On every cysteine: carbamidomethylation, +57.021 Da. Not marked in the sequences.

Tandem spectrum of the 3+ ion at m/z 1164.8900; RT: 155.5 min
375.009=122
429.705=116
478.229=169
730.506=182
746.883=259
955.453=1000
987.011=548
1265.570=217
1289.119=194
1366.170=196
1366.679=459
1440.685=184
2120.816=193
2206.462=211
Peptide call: AWGGQDFYDVSLVDGYNLPVLIDPHGGSGCKR 60%
Precursor neutral mass: 3491.648 Da
Ion assignments: 429.705 [y8^2] | 955.453 [y9] | 478.229 [y9^2] | 746.883 [y14^2] | 1366.170 [y25^2] | 1366.679 [y25^2 isotope]

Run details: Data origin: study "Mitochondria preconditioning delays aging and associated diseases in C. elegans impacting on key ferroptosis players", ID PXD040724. The material is from Caenorhabditis elegans. The study asks whether mild iron depletion, through frataxin silencing or the iron chelator bipyridine, protects C. elegans against hypoxia-, age- and proteotoxicity-induced neuromuscular decline, possibly by counteracting ferroptosis. Proteomics of worm lysates was used to examine the mechanism. The sample: material: whole worms; extract: tryptic digest of worm lysate. Protease: trypsin. MS instrument: Q Exactive.